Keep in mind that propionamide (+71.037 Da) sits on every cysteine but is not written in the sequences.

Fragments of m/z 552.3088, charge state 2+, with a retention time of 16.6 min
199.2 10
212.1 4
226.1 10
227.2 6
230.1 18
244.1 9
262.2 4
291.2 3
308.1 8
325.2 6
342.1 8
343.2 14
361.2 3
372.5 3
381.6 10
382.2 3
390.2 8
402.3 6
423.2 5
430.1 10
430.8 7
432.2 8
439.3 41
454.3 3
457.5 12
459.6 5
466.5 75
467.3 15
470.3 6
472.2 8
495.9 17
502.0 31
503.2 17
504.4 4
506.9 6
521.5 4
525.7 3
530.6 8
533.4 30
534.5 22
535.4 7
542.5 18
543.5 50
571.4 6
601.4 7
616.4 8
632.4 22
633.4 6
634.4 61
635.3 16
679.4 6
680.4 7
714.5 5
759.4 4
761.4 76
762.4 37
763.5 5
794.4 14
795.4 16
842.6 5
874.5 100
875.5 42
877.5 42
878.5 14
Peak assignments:
m/z 262.2: y2 +SR
m/z 390.2: y3 +Q
m/z 503.2: y4 +I
m/z 632.4: y5 +E
m/z 761.4: y6 +E
m/z 874.5: y7 +I
m/z 502.0: y8++ +K
m/z 230.1: b2 +TK
m/z 343.2: b3 +I
m/z 472.2: b4 +E
m/z 601.4: b5 +E
m/z 714.5: b6 +I
m/z 244.1: y2-H2O
m/z 212.1: b2-H2O
m/z 325.2: b3-H2O
m/z 454.3: b4-H2O
m/z 543.5: precursor-H2O++
m/z 504.4: y4 13C
m/z 633.4: y5 13C
m/z 762.4: y6 13C
m/z 875.5: y7 13C
What it could be:
1. TKIEEIQSR | 99%
Modifications: none | Chemical formula: C46H82N14O17 | Precursor error: +4.4 ppm | Intensity explained: 45% | Cleavages seen: 7 of 8 | Measured neutral mass: 1102.603 Da

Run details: Experimental condition: run type: fraction series; organism: Methanosaeta and Candidatus Velamenicoccus archaeovorus (enrichment culture); material: cells; medium: methanogenic medium with limonene as carbon source; extract: 10 000 S pellet (10kS cells); fraction: gel slice 02. Digestion: trypsin. Mass spectrometer: LTQ Orbitrap Velos. Fragmentation method: CID. Fragments were measured at unit resolution, so match them within 0.5 m/z.